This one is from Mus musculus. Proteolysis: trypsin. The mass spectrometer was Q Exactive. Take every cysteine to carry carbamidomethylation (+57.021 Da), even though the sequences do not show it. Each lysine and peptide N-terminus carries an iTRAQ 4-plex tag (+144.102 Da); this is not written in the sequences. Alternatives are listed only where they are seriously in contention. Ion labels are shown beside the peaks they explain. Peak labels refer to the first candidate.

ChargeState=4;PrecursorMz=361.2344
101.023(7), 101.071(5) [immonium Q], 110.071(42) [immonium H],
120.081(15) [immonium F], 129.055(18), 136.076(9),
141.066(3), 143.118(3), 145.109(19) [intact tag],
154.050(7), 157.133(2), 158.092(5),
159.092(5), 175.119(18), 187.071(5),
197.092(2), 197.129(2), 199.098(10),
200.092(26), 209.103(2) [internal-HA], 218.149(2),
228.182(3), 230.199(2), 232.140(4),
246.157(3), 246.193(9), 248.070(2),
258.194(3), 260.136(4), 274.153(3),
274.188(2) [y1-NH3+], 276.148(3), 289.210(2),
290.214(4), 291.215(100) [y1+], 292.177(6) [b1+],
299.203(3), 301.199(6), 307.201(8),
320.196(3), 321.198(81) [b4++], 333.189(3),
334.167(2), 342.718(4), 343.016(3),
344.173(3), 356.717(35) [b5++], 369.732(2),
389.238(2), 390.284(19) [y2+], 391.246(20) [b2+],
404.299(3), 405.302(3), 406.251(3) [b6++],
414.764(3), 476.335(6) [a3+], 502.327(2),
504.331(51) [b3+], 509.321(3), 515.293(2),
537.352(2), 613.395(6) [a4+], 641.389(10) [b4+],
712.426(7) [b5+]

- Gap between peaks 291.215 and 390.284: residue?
  The gap comes to 99.069. The residue that fits is valine (V), residue mass 99.068.

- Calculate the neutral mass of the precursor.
  Applying (m/z − 1.00728) × 4 yields 1440.908 Da.

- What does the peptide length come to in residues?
  Number of residues: 10.

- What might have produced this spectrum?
    FVLHAVQLVK (confidence 0.99)

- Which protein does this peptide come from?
  Tripeptidyl-peptidase 2 (Tpp2, Q64514), residues 688 to 697.

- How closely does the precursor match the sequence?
  Theoretical m/z = 361.2338, thus error = +1.7 ppm.

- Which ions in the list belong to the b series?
  b1, b2, b3, b4, b5 and b6.

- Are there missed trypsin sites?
  No, none.